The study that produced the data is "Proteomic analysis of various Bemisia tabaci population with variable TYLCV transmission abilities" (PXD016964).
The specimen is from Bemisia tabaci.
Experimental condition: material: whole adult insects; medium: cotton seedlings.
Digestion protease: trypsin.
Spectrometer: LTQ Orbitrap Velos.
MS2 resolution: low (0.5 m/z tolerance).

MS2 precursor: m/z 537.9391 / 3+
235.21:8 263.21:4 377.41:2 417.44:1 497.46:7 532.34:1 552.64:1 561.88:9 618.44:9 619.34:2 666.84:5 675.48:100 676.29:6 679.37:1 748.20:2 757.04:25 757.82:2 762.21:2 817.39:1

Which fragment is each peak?
a2 235.21; b2 263.21; y8^2+ 497.46; y4 532.34; y9^2+ 561.88; y10^2+ 618.44; y11^2+ 675.48; y5 679.37; y12^2+ 757.04

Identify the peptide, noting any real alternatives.
VYNLEGEKFDLER
Conf.: high

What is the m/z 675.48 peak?
m/z 675.48 is y11^2+: the last 11 residues (NLEGEKFDLER), charge 2+.

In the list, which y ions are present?
y4, y5, y8, y9, y10, y11 and y12.

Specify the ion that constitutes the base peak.
The peak at m/z 675.48 is the ion y11^2+, which here means the last 11 residues (NLEGEKFDLER), charge 2+.